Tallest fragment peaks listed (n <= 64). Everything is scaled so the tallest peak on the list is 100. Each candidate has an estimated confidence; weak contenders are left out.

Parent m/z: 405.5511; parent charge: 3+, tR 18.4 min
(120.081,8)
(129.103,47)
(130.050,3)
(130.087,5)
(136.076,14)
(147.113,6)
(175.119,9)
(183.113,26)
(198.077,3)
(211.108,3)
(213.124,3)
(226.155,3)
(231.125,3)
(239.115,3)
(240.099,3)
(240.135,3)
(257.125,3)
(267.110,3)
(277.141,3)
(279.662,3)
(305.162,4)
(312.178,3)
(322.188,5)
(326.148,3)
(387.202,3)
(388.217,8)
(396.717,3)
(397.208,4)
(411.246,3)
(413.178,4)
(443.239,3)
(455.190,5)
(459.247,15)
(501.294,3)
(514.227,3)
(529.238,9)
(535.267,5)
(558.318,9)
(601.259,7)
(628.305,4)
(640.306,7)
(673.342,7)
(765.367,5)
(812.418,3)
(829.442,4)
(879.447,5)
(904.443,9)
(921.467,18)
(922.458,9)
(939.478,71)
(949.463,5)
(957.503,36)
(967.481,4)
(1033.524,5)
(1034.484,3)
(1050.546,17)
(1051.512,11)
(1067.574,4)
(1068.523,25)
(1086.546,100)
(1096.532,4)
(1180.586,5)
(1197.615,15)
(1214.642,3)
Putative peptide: KEQRDVHRF
P(correct): 0.99
Modifications: none; Formula: C52H83N19O15; Theoretical neutral mass: 1213.6316 Da; Matched intensity: 35%; Bond coverage: 7 of 8; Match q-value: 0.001; From protein: Ras-related GTP-binding protein A (RRAGA, Q7L523); Protein's organism: Homo sapiens; Observed mass: 1213.631 Da; Residues the ladder does not order: R8-F9
Ion assignments: 1086.546 y8, 957.503 y7, 459.247 y3, 558.318 y4, 529.238 internal EQRD, 120.081 imm(F), 673.342 y5, 640.306 b5-17, 322.188 y2, 535.267 y8-17^2, 305.162 y2-17, 829.442 y6, 240.135 b2-18, 1214.642 p, 812.418 y6-17, 279.662 y4^2

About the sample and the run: The sample comes from Homo sapiens. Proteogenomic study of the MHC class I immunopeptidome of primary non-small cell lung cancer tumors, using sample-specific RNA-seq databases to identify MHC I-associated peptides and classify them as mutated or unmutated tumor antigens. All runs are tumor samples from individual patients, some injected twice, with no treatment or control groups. Recorded for this sample: material: lung tumor tissue; clinical group: non-small cell lung carcinoma; extract: MHC class I immunoprecipitation (W6/32), eluted peptides. The peptides were analyzed without enzymatic digestion. Measured on orbitrap.